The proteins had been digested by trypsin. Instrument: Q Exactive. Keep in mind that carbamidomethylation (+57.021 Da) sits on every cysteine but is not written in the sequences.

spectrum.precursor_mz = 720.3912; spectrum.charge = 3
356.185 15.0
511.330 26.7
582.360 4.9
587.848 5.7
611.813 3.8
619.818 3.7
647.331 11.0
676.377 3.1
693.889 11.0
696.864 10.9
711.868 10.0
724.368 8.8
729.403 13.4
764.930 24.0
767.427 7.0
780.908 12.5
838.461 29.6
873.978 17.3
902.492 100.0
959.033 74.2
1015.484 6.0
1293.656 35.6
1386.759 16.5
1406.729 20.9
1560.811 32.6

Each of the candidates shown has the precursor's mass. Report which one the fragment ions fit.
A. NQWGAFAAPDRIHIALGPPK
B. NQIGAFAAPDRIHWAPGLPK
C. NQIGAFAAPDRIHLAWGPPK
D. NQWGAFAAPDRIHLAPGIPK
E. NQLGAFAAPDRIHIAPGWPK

Answer: B (NQIGAFAAPDRIHWAPGLPK). Matched b and y ions per candidate: 3 for A, 11 for B, 9 for C, 3 for D and 9 for E.

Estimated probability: 0.99
Matched peaks:
511.330: y_5
582.360: y_6
587.848: y_10^2
1386.759: y_12
693.889: y_12^2
729.403: y_13^2
764.930: y_14^2
838.461: y_15^2
873.978: y_16^2
902.492: y_17^2
959.033: y_18^2